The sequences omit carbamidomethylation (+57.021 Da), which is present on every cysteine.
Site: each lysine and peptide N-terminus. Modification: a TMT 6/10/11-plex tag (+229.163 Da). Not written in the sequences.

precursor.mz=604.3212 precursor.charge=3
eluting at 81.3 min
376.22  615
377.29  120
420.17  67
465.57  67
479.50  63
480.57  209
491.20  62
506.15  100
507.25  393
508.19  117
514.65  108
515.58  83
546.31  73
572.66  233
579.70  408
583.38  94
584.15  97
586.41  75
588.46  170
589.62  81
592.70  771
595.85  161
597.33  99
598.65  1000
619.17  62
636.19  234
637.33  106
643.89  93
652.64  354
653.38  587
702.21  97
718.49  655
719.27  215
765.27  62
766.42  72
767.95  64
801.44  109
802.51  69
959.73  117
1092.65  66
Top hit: ACLQVGTSEEMK
Conf.: confident, 99%
Formula: C70[13C]8H133N17[15N]2O25S2; Calculated monoisotopic mass: 1809.9371 Da; Matched intensity: 56%; Bonds covered: 7 of 11; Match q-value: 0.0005; Source protein: Nuclear pore complex protein Nup214 (Nup214, Q80U93); Protein positions: 721-732; Taxon: Mus musculus; Measured neutral mass: 1809.942 Da
Ion assignments: 376.22: y1 +K, 507.25: y2 +M, 636.19: y3 +E, 765.27: y4 +E, 506.15: y7^2 +GTS, 702.21: b4, 801.44: b5 +V, 480.57: b7^2 +GT, 588.46: b9^2 +SE, 652.64: b10^2 +E, 718.49: b11^2 +M, 514.65: b8-18^2, 643.89: b10-18^2, 598.65: parent-18^3, 377.29: y1 isotope, 508.19: y2 isotope, 637.33: y3 isotope, 802.51: b5 isotope

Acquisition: Organisms in this study: Homo sapiens and Mus musculus. Sample conditions: material: hippocampus; tmt channels: Ubqln2 knockout and wild type littermates mixed; method: TMT10-plex SPS-MS3, Orbitrap Fusion; fraction: 4. Proteins were cut into peptides with trypsin. Fragmentation | CID. MS2 resolution: low (0.5 m/z tolerance).